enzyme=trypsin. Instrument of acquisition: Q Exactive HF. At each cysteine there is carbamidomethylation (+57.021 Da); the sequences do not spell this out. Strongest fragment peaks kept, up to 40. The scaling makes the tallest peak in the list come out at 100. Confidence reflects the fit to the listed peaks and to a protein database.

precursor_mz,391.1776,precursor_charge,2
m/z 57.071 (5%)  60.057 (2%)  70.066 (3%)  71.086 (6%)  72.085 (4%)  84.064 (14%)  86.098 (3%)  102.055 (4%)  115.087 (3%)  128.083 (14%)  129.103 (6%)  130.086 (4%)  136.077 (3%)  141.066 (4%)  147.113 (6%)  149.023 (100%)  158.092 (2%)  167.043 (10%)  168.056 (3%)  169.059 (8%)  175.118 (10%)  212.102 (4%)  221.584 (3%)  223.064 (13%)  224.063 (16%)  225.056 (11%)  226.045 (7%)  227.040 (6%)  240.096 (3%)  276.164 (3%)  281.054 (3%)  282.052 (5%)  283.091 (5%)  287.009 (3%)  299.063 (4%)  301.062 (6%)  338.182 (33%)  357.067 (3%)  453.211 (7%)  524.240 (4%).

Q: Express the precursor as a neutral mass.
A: The calculation (m/z − 1.00728) × 2 returns 780.341 Da.

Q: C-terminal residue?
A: R (arginine).

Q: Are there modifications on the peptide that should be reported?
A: No, there is none to report.

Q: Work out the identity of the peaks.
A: {"y1 +R": 175.118, "y2 +Y": 338.182, "y3 +D": 453.211, "y4 +A": 524.240, "y1-NH3": 158.092, "b2-H2O": 169.059, "b3-H2O": 240.096, "a1": 102.055, "Imm-Y": 136.077}

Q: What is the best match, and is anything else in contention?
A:
1) EGAADYR [98%]

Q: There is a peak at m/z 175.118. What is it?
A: Ion: y1. m/z: 175.118. Corresponds to the last residue (R), charge 1+.

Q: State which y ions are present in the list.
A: y1, y2, y3 and y4.